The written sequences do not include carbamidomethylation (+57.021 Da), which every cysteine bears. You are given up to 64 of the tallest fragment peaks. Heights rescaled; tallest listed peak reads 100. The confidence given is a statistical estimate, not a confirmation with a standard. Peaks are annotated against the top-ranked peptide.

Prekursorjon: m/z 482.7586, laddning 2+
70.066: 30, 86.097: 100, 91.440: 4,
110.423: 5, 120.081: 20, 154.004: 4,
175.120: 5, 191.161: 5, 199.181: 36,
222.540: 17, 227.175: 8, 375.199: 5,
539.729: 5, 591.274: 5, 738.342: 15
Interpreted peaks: immonium L/I 86.097, immonium F 120.081, y1 175.120, a2 199.181, b2 227.175, y3 375.199, y5 591.274, y6 738.342
Top candidate: LLFTDAER
Assignment confidence: 0.99
Intensity explained: 73%
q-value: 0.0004
Measured neutral mass: 963.503 Da
Stretches of unproven order: T4-D5, A6-E7

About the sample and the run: Species sampled: Sordaria macrospora. Conditions of this sample: material: mycelium, biotin affinity-enriched proteins; medium: Biomalt maize medium. Digestion was done with trypsin. Spectra from Q Exactive HF. Peaks come from MaxQuant's processed lists, in which most multiply charged fragments are given as 1+.